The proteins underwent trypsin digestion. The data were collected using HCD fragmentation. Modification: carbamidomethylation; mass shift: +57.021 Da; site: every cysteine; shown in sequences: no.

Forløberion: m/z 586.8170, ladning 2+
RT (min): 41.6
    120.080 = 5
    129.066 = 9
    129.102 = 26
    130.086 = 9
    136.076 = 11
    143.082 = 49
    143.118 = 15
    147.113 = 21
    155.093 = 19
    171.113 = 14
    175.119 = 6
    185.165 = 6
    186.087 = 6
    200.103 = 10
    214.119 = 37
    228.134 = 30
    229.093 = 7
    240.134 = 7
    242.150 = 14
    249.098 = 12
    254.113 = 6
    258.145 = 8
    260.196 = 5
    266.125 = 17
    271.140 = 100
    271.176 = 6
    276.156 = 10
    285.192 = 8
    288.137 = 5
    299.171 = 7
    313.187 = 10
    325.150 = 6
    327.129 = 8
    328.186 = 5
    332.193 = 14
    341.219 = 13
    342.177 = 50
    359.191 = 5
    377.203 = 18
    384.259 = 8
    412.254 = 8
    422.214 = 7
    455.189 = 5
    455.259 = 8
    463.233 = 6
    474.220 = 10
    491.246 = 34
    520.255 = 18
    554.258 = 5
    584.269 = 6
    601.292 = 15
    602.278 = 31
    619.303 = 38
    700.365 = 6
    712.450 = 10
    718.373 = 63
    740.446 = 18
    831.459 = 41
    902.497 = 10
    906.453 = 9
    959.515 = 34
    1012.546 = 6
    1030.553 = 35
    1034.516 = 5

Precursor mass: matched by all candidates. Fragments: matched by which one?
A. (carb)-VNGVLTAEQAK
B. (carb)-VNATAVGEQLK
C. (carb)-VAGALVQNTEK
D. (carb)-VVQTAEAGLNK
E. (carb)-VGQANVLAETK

Best fit: C

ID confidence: high
Interpreted peaks: [(129.066, "internal AG"), (129.102, "y1-H2O+"), (130.086, "y1-NH3+"), (143.082, "b1+"), (147.113, "y1+"), (200.103, "internal AGA"), (214.119, "b2+"), (228.134, "internal VQ"), (242.150, "internal GAL"), (258.145, "y2-H2O+"), (271.140, "b3+"), (276.156, "y2+"), (313.187, "internal AGAL"), (341.219, "internal LVQ"), (342.177, "b4+"), (359.191, "y3-H2O+"), (377.203, "y3+"), (412.254, "internal ALVQ"), (455.259, "b5+"), (474.220, "y4-NH3+"), (491.246, "y4+"), (601.292, "y5-H2O+"), (602.278, "y5-NH3+"), (619.303, "y5+"), (700.365, "y6-H2O+"), (718.373, "y6+"), (831.459, "y7+"), (902.497, "y8+"), (959.515, "y9+"), (1012.546, "y10-H2O+"), (1030.553, "y10+")]